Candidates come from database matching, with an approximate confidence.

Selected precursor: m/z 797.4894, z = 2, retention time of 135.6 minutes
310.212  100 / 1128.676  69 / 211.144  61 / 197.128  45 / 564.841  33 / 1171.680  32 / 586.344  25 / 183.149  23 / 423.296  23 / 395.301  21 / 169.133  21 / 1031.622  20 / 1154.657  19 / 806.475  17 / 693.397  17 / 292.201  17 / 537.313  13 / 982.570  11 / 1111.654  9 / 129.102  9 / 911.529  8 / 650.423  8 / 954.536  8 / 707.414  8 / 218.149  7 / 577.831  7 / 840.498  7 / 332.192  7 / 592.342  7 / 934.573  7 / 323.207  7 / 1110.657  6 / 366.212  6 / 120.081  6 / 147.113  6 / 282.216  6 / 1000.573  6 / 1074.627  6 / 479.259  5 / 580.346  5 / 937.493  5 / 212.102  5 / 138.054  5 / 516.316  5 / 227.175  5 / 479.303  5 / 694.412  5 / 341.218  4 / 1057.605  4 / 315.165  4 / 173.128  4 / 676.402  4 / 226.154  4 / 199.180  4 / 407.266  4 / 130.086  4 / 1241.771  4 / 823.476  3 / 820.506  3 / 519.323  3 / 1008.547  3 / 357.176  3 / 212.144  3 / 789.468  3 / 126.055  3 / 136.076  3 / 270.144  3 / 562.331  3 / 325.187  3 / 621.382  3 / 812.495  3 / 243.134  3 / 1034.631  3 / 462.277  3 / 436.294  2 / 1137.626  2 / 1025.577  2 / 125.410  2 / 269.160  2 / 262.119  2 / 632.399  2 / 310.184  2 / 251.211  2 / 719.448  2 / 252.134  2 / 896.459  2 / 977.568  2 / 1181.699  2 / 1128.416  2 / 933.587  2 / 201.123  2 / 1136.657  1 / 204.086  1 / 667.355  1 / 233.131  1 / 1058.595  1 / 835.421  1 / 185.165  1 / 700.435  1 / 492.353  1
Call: LPVLPPK(+43.01)LTLFNAK (confidence 0.90)
Elemental formula: C77H128N18O18; Matched intensity: 59%; Backbone bonds with an ion: 12 of 13; Protein match: Mimecan (OGN, P20774); Location: 182-195; Neutral mass: 1592.964 Da; Stretches of unproven order: L1-P2
Annotated peaks: b3 310.212; b2 211.144; internal PV 197.128; y10 1171.680; y10²⁺ 586.344; a2 183.149; b4 423.296; a4 395.301; internal PV-CO 169.133; y10-NH3 1154.657; y7 806.475; y6 693.397; b3-H2O 292.201; y1-H2O 129.102; y2 218.149; y10-NH3²⁺ 577.831; y3 332.192; y5 592.342; internal PPK(+43.01) 366.212; imm. F 120.081; y1 147.113; a3 282.216; y9 1074.627; y4 479.259; internal PPK(+43.01)LT 580.346; y9-NH3 1057.605; y3-NH3 315.165; internal PVLP 407.266; y1-NH3 130.086; internal PK(+43.01) 269.160; internal FN 262.119; y8 977.568; y2-NH3 201.123

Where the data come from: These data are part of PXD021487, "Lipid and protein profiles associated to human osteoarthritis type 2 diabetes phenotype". The sample derives from Homo sapiens. Enzyme used for proteolysis: trypsin. Data were collected with HCD fragmentation on Q Exactive.